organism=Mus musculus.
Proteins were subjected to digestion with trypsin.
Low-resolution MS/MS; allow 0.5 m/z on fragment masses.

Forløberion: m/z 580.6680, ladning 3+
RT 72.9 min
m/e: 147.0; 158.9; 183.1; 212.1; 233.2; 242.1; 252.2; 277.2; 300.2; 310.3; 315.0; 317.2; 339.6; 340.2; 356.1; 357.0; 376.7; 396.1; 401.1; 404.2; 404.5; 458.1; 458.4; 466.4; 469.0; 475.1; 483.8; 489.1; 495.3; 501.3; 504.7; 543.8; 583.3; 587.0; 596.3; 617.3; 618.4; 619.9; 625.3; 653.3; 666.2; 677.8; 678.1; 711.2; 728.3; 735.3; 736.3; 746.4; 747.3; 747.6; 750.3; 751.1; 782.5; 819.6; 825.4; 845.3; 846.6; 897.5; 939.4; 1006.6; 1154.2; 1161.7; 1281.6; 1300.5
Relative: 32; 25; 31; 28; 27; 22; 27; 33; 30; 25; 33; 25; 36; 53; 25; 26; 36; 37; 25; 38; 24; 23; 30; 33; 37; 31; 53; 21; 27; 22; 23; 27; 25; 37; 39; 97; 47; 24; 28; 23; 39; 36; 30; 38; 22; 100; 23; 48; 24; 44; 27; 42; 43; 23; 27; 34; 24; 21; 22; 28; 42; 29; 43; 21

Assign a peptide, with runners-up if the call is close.
IKKPLEDAVENVSGIK - 0.99

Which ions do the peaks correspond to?
147.0: y1, 242.1: b2, 252.2: y5++, 317.2: y3, 404.2: y4, 617.3: y6, 618.4: y6 iso1, 728.3: y7-H2O, 746.4: y7, 747.3: y7 iso1, 750.3: y14++, 845.3: y8

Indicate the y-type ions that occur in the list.
y1, y3, y4, y5, y6, y7, y8 and y14.